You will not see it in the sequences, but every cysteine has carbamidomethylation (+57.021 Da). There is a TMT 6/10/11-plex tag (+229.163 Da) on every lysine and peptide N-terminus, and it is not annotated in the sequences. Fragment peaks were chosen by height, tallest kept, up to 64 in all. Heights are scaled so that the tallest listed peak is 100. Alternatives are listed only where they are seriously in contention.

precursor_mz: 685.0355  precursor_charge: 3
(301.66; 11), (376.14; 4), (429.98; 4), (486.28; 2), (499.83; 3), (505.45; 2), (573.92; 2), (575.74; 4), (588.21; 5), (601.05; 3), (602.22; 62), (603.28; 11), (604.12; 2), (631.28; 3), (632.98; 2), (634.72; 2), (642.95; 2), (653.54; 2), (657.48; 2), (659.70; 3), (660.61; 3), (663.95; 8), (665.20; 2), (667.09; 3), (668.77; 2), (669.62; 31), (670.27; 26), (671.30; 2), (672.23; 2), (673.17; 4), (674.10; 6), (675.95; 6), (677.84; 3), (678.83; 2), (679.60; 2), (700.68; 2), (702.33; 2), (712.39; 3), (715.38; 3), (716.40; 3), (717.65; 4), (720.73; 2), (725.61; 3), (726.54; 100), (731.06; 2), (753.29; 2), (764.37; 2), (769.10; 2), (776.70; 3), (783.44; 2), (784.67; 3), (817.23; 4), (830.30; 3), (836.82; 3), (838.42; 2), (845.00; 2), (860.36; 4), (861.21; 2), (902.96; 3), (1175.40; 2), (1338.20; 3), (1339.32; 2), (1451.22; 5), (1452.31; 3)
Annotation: 376.14 is y1; 602.22 is y3; 301.66 is y3^2; 715.38 is y4; 1175.40 is b8; 588.21 is b8^2; 669.62 is b9^2; 726.54 is b10^2; 860.36 is y5-18; 603.28 is y3+i; 861.21 is y5-18+i
Putative IDs:
  LESEPDFQYIPEK: almost certain, 99%
PTMs: only the fixed ones
Chemical formula: C89[13C]8H147N17[15N]2O29
Precursor error: +1.2 ppm
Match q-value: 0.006
Organism: Mus musculus
Precursor neutral mass: 2052.085 Da
Stretches of unproven order: L1-Q8, P11-E12

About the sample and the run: Species listed for the study: Homo sapiens and Mus musculus. Experimental condition: material: hippocampus; tmt channels: Ubqln2 knockout and wild type littermates mixed; method: TMT10-plex SPS-MS3, Orbitrap Fusion; fraction: 12. Proteolysis was carried out with trypsin. The data were collected using CID fragmentation. Fragment m/z values are accurate only to about 0.5.